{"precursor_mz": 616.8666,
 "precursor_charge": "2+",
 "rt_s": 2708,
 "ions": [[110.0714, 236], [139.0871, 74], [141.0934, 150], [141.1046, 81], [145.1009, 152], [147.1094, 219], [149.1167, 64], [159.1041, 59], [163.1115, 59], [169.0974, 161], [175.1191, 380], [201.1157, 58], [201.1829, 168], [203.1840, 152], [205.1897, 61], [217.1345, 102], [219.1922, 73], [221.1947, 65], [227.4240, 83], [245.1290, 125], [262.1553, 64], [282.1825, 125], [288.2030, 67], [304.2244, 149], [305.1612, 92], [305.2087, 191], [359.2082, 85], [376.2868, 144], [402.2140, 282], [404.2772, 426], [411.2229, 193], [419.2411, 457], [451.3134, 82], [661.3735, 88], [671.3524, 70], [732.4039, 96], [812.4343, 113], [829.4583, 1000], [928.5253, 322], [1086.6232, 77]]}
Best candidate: [iTRAQ8plex]-VPALEPFR
Confidence: firm
Mass error: -3.7 ppm | Cleavages seen: 5 of 7 | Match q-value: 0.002 | Protein's organism: Capra hircus | Order not shown by the fragments: L4-E5, P6-F7
Fragment ions: 829.4583 is y7 | 419.2411 is y3 | 404.2772 is b1 | 175.1191 is y1 | 402.2140 is y3-NH3 | 411.2229 is internal-PALE | 169.0974 is internal-PA | 376.2868 is a1 | 245.1290 is internal-PF | 282.1825 is internal-PAL | 812.4343 is y7-NH3 | 217.1345 is internal-PF-CO | 732.4039 is y6 | 305.1612 is y2-NH3 | 661.3735 is y5

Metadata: The sample derives from Capra hircus. Recorded for this sample: strain: Anhui white goat; material: ovary; itraq mix: prepubertal and pubertal ovaries. Digestion protease: trypsin. Source instrument: Q Exactive HF.